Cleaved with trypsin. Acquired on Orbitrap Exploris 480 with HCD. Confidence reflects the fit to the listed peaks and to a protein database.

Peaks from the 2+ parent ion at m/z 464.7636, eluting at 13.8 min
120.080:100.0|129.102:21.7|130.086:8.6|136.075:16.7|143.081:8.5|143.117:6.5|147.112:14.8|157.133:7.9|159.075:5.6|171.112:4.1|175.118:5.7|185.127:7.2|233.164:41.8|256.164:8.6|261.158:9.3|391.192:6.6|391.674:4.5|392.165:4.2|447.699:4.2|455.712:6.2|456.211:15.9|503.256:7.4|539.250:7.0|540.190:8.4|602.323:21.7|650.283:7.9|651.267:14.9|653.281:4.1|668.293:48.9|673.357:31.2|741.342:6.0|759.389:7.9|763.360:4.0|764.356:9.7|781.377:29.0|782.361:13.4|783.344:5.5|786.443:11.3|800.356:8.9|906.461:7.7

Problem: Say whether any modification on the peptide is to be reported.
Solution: Nope.

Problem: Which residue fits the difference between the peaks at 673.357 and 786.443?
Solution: Spacing 113.086 -> leucine or isoleucine (L/I), residue mass 113.084.

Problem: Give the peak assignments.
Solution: {"147.112": "y1", "503.256": "y5", "602.323": "y6", "673.357": "y7", "786.443": "y8", "143.081": "b2", "256.164": "b3", "129.102": "y1-18", "130.086": "y1-17"}

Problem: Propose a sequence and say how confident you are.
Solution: AALAVNNGAK
Certainty: 99%
Not ruled out: none close

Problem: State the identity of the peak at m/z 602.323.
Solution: mz=602.323; ion=y6; description=the last 6 residues (VNNGAK), charge 1+

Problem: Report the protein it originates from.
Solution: Probable prefoldin subunit 3 (pfd-3, O18054), residues 176 to 185.